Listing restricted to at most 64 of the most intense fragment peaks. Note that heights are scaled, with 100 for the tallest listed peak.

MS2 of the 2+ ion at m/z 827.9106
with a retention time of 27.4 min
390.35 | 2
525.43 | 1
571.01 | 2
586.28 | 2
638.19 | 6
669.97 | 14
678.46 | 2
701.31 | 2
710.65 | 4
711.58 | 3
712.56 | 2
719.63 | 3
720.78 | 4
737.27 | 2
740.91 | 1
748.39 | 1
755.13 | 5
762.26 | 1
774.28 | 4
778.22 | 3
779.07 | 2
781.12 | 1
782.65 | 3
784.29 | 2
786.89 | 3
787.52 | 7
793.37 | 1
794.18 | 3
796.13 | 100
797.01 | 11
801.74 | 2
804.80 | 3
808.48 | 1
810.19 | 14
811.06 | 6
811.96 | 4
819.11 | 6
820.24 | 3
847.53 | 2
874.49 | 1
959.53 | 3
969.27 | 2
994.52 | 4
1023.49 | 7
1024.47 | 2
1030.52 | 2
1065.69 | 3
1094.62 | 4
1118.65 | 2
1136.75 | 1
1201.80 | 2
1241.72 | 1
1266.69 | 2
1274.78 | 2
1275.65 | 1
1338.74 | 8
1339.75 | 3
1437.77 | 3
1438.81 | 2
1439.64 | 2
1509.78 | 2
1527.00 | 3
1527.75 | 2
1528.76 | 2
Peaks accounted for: 390.35 y(4) | 1023.49 y(10) | 1094.62 y(11) +A | 669.97 y(13)++ +PF | 1527.00 y(15) +ST | 994.52 b(9) | 1065.69 b(10) +A | 1437.77 b(14) | 819.11 parent-H2O++ | 1024.47 y(10) isotope | 1438.81 b(14) isotope
Suggested sequence: KSTPFASQM[Oxidation]AAETAAK 99%
Modifications: oxidation on M9
Monoisotopic mass: 1653.8032 Da
Share of listed intensity explained: 16%
Cleavages seen: 8 of 15
Taxon: Clostridioides difficile
Observed mass: 1653.807 Da
Order taken from the database: S2-T3, P4-F5, S7-M9, A11-E12, T13-A14, A15-K16

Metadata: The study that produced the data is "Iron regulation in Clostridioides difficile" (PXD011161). Species sampled: Clostridioides difficile 050-P50-2011. Sample details: material: cells (cytoplasmic proteome); genotype: wild type; treatment: low iron; dose: 0.2 µM iron; time: exponential growth phase; medium: Clostridium difficile minimal medium (CDMM). Digested with trypsin. These are CID spectra acquired on LTQ Orbitrap Elite. Expect fragment mass errors of up to 0.5 m/z.